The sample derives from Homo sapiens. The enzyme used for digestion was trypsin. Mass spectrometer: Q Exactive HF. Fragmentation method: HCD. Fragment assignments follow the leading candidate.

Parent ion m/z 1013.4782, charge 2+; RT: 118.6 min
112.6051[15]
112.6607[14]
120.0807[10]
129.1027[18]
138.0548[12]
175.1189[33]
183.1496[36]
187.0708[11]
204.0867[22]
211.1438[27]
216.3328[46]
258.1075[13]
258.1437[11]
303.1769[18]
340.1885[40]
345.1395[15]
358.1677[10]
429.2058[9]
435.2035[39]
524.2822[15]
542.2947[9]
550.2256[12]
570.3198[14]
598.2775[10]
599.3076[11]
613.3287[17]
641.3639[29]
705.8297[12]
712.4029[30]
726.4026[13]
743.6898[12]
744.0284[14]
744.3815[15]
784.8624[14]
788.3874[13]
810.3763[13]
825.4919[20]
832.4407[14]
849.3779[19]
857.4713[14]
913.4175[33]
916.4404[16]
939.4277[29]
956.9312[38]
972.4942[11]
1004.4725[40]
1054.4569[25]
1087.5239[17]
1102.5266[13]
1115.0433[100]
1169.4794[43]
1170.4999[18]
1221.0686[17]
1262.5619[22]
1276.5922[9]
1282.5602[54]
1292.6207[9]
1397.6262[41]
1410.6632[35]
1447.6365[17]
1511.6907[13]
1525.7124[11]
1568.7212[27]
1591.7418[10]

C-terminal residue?
Arginine [R].

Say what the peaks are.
[(175.1189, "y(1) +R"), (435.2035, "y(3) +ME"), (550.2256, "y(4) +D"), (810.3763, "y(6) +FL"), (939.4277, "y(7) +E"), (1054.4569, "y(8) +D"), (1169.4794, "y(9) +D"), (1282.5602, "y(10) +L"), (1410.6632, "y(11) +K"), (705.8297, "y(11)^2+"), (1511.6907, "y(12) +T"), (1568.7212, "y(13) +G"), (784.8624, "y(13)^2+"), (849.3779, "y(14)^2+ +E"), (913.4175, "y(16)^2+ +GA"), (956.9312, "y(17)^2+ +S"), (258.1437, "b(3) +ISG"), (744.3815, "b(8)"), (857.4713, "b(9) +L"), (972.4942, "b(10) +D"), (1087.5239, "b(11) +D"), (1591.7418, "b(15)"), (598.2775, "b(7)-H2O"), (1004.4725, "precursor-H2O^2+"), (187.0708, "EG internal"), (258.1075, "GAE internal"), (345.1395, "SGAE internal"), (120.0807, "immonium F")]

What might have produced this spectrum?
ISGAEGTKLDDEFLDMER, firm, 99%

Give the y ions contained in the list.
y1, y3, y4, y6, y7, y8, y9, y10, y11, y12, y13, y14, y16 and y17.

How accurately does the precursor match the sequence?
With a calculated m/z of 1013.4753, the error comes to +2.8 ppm.